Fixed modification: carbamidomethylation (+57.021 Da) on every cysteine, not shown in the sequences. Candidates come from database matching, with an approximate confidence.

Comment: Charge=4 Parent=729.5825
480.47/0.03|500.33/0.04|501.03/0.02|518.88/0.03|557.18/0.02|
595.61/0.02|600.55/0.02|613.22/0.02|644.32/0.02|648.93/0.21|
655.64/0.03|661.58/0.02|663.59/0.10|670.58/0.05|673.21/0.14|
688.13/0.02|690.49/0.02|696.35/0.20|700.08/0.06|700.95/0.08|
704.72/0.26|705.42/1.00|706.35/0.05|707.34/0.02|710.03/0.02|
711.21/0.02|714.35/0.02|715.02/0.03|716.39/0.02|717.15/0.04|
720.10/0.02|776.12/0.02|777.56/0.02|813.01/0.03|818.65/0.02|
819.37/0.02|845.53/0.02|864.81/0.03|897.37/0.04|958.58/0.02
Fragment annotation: y12++ = 720.10, y13++ +D = 777.56, b12-H3PO4++ = 690.49, prec-H3PO4++++ = 705.42
Rank 1: LLHEDLDES(+79.97)DDDVDEKLQPSPNRR, 75% or LLHEDLDESDDDVDEKLQPS(+79.97)PNRR, 15%
Same sequence; the site is what is uncertain.
Source protein: Arf-GAP with SH3 domain, ANK repeat and PH domain-containing protein 2 (Asap2, Q7SIG6) | Protein positions: 696-719 | Protein's organism: Mus musculus | Neutral mass: 2914.301 Da

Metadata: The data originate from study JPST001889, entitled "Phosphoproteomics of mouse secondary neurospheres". In terms of species, the sample is from Mus musculus. Sample details: material: secondary neurospheres (neural stem cells). Proteolytic enzyme: trypsin. Run on LTQ Orbitrap. Fragment m/z values are accurate only to about 0.5.